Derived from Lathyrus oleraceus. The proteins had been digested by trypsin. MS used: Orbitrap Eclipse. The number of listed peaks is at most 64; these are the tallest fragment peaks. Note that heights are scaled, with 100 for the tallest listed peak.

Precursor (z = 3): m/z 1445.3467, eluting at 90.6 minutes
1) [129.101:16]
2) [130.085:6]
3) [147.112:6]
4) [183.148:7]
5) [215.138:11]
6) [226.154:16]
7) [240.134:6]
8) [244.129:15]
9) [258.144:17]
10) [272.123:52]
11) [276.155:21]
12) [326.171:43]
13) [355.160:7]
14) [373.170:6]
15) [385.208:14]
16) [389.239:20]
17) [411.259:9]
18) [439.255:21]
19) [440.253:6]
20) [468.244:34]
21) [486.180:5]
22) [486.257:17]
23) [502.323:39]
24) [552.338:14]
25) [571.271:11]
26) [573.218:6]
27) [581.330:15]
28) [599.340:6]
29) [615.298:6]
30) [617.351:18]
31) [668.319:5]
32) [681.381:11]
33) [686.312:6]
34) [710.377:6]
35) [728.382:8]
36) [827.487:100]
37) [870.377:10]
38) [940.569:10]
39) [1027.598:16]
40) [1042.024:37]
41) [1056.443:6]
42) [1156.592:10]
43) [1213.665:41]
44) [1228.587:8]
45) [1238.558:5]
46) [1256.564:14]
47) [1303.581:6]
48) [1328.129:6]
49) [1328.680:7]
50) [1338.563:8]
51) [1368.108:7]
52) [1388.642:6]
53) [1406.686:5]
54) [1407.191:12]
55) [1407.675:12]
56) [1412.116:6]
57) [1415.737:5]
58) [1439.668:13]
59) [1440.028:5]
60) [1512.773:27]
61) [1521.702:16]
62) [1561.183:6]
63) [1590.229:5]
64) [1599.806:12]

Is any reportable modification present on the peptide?
No, none.

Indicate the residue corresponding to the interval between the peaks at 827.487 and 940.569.
Gap of 113.082 observed, consistent with residue mass 113.084 for leucine or isoleucine (L/I).

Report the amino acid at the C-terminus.
That is lysine (K).

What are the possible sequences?
DGVITLEADKNSYDGTAENEEPKEESPSDGESLPLDLLEK (confident)

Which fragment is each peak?
147.112: y1, 276.155: y2, 389.239: y3, 502.323: y4, 617.351: y5, 827.487: y7, 940.569: y8, 1027.598: y9, 1213.665: y11, 1328.680: y12, 1415.737: y13, 1512.773: y14, 1599.806: y15, 1042.024: y19^2+, 1328.129: y24^2+, 272.123: b3, 385.208: b4, 486.257: b5, 599.340: b6, 728.382: b7, 1156.592: b11, 1406.686: b13, 1521.702: b14, 1303.581: b24^2+, 1368.108: b25^2+, 1561.183: b29^2+, 129.101: y1-18, 130.085: y1-17, 258.144: y2-18, 468.244: b5-18, 581.330: b6-18, 710.377: b7-18, 244.129: a3, 1439.668: precursor-17^3+, 215.138: int IT, 226.154: int PK, 326.171: int PLD, 411.259: int SLPL, 439.255: int LPLD, 486.180: int PSDGE, 552.338: int PLDLL, 571.271: int PKEES, 573.218: int PSDGES, 668.319: int PKEESP, 681.381: int PLDLLE